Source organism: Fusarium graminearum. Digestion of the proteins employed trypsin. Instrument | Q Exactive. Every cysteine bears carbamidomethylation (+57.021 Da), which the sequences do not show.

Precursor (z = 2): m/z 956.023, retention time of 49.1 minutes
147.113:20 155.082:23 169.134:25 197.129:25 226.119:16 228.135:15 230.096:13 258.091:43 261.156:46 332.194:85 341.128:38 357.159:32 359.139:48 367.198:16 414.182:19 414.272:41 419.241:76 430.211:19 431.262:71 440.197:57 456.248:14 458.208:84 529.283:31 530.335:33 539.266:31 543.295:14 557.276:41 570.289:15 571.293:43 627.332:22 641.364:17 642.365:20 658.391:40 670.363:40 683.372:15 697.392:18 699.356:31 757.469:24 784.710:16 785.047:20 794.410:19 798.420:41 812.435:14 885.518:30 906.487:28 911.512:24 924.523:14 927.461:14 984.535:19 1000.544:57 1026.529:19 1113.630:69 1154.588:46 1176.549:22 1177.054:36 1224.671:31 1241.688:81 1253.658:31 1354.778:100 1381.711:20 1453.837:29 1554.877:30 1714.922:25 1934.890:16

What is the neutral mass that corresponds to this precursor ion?
By the relation M = (m/z − 1.00728) × 2, M is 1910.031 Da.

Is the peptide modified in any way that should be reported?
No modification to report.

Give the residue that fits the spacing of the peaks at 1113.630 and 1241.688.
They sit 128.058 apart, and that matches glutamine (Q) (residue mass 128.059).

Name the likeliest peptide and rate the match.
VPCTVLQLDQVQVVANK
Confidence: confident, 99%

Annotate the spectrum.
1354.778	y12+
332.194	y3+
458.208	b4+
1241.688	y11+
431.262	y4+
1113.630	y10+
1000.544	y9+
440.197	b4-H2O+
359.139	internal PCT
261.156	y2+
1154.588	b10+
258.091	internal PC
571.293	internal PCTVL
557.276	b5+
798.420	b7+
658.391	y6+
670.363	b6+
341.128	internal PCT-H2O
530.335	y5+
357.159	b3+
1224.671	y11-NH3+
529.283	a5+
1253.658	b11+
539.266	b5-H2O+
1554.877	y14+
885.518	y8+
1453.837	y13+
906.487	y16++
197.129	b2+
169.134	a2+
1714.922	y15+
911.512	b8+
1381.711	b12+
642.365	a6+
147.113	y1+
1026.529	b9+
430.211	a4+
641.364	y6-NH3+
228.135	internal QV
456.248	internal LDQV
230.096	internal PC-CO

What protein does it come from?
Large ribosomal subunit protein uL3m (FUG_LOCUS289766, A0A4E9DEJ0, Gibberella zeae), residues 96 to 112 (other genes whose proteins hold it: 1).

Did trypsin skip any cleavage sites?
None.

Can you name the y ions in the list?
y1, y2, y3, y4, y5, y6, y8, y9, y10, y11, y12, y13, y14, y15 and y16.